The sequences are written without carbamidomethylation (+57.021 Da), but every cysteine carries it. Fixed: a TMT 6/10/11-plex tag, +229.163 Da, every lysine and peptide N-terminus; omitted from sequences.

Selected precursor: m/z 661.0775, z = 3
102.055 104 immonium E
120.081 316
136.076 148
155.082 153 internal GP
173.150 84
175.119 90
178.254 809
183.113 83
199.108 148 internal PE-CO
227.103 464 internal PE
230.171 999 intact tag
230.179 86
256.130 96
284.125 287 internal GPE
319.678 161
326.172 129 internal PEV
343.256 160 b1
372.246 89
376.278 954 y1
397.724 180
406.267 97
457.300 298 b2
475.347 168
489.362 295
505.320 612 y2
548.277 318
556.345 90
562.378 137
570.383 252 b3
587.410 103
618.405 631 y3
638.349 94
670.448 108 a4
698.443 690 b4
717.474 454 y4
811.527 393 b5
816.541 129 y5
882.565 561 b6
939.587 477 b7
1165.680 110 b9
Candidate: INLQLAGPEVVLEK, high
Modified residues: only the fixed ones; Theoretical neutral mass: 1980.2025 Da; Mass error: +4.1 ppm; Taxon: Desulfitobacterium hafniense; Residues the ladder does not order: P8-E9

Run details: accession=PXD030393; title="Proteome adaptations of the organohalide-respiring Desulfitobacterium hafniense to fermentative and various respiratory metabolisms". The specimen is from Desulfitobacterium hafniense DCB-2. Sample conditions: strain: DCB-2; material: cells; extract: OFF-Gel peptide fraction; fraction: 01. The protease here was trypsin. Instrument = Orbitrap Fusion Lumos; fragmentation = HCD.